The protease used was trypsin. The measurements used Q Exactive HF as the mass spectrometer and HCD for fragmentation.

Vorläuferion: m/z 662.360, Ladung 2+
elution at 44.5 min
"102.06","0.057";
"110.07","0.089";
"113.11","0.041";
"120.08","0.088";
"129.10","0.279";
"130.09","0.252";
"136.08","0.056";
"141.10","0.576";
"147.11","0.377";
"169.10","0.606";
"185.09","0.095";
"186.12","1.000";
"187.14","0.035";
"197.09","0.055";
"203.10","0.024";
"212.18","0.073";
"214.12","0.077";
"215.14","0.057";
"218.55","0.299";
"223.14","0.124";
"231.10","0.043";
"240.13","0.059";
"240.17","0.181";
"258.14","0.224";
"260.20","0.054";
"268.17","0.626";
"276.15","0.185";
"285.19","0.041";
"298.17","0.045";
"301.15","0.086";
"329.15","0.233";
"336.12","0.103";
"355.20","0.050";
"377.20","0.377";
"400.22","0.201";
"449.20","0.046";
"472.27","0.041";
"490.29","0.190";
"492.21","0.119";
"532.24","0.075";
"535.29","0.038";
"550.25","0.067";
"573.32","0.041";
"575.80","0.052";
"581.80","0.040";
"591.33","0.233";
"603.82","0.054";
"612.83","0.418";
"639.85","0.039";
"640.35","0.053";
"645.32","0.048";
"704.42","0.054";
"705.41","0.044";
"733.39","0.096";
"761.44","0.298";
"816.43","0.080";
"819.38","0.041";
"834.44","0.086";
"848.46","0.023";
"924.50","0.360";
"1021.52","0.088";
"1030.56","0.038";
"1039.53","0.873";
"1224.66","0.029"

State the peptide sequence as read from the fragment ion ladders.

Since the precursor at m/z 662.360 has charge 2+, its neutral mass is 1322.705 Da.

The y series is read from the C-terminus and starts from water plus a proton (19.018):
y1 147.11: +128.09 = K
y2 276.15: +129.04 = E
y3 377.20: +101.05 = T
y4 490.29: +113.09 = L/I
y5 591.33: +101.04 = T
y6 704.42: +113.09 = L/I
y7 761.44: +57.02 = G
y8 924.50: +163.06 = Y
y9 1039.53: +115.03 = D
Whole peptide (MH+) minus the last y ion: 284.18 = tentatively K + R, order unknown

b series, N-terminal end first, starting from the mass of a proton (1.007):
b2 285.19: +284.18 = tentatively K + R, order unknown
b3 400.22: +115.03 = D
b? 733.39: +333.17 = a stretch of undetermined residues
b? 834.44: +101.05 = T

Reading, N- to C-terminus: {284.18}DYGLTLTEK (unresolved stretches are given as masses). L = Leu or Ile.

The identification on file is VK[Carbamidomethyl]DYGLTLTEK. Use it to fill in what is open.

284.18 Da is VK[Carbamidomethyl], whose residues add up to 284.185.
Calculated mass 1322.708 Da; observed 1322.705 Da.

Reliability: 0.90
Labelled peaks: 1039.53 y(9), 268.17 b(2)-NH3, 612.83 y(10)^2, 377.20 y(3), 147.11 y(1), 924.50 y(8), 761.44 y(7), 129.10 y(1)-H2O, 130.09 y(1)-NH3, 591.33 y(5), 258.14 y(2)-H2O, 400.22 b(3), 490.29 y(4), 276.15 y(2), 336.12 int. DYG, 733.39 b(6), 1021.52 y(9)-H2O, 301.15 int. K[Carbamidomethyl]D, 834.44 b(7), 816.43 b(7)-H2O, 102.06 immonium E, 215.14 int. LT, 136.08 immonium Y, 704.42 y(6), 603.82 y(10)-H2O^2, 449.20 int. DYGL, 231.10 int. TE, 472.27 y(4)-H2O, 285.19 b(2), 573.32 y(5)-H2O, 1030.56 b(9)-H2O, 187.14 int. LT-CO, 203.10 int. TE-CO